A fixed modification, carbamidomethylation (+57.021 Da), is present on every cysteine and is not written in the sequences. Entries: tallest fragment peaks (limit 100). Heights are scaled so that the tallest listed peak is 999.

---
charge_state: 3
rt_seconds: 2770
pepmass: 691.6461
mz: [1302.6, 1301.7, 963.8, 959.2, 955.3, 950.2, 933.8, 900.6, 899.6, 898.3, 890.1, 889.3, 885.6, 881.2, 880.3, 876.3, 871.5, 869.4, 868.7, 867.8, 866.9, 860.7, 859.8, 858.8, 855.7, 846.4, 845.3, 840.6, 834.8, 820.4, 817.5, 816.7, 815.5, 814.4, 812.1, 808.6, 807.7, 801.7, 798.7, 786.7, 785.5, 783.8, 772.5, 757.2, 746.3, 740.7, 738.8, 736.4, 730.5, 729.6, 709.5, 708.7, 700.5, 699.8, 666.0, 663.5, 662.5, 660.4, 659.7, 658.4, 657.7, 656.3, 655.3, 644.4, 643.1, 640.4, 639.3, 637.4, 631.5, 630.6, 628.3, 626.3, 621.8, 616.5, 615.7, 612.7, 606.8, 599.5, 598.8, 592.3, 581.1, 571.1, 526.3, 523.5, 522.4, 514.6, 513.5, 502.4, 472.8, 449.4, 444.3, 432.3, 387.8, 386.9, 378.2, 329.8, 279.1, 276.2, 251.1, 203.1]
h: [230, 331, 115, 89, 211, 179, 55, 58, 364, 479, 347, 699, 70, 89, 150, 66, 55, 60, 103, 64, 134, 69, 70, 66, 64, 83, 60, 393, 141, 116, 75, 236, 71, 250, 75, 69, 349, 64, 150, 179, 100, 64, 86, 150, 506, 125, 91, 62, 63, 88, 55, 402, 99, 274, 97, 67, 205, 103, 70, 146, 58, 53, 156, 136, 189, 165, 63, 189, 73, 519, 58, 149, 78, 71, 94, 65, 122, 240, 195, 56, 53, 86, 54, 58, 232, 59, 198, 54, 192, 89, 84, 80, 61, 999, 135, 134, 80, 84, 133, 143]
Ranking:
  FMYTDWADRDNPETRR, 99%
Mods: none; Molecular formula: C89H129N27O29S; Calculated monoisotopic mass: 2071.9170 Da; Error: -0.3 ppm; Share of listed intensity explained: 29%; Backbone bonds with an ion: 11 of 15; Neutral mass: 2071.916 Da; Order not shown by the fragments: T4-D5, A7-D8, P12-E13, T14-R15
Labelled peaks:
386.9 y6++ or y9+++
898.3 y14++
708.7 y11++ or b11++
1301.7 b10
816.7 y13++
522.4 y8++
1302.6 b10 iso1
472.8 y11+++
950.2 b15++
640.4 y5-H2O or b5-H2O
658.4 y5
329.8 y5++ or b5++
251.1 a2
963.8 y15++
615.7 y10++
772.5 y6
444.3 y7++
279.1 b2
432.3 y3
869.4 y7-H2O

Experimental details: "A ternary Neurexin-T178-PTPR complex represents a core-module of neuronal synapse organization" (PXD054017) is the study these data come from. Species in the dataset: Mus musculus and Rattus norvegicus. Sample details: material: brain membrane fraction; treatment: affinity purification with anti-NLGN3; method: Orbitrap Elite, CID top10. Digestion of the proteins employed trypsin. Fragmentation used: CID. MS2 resolution: low (0.5 m/z tolerance).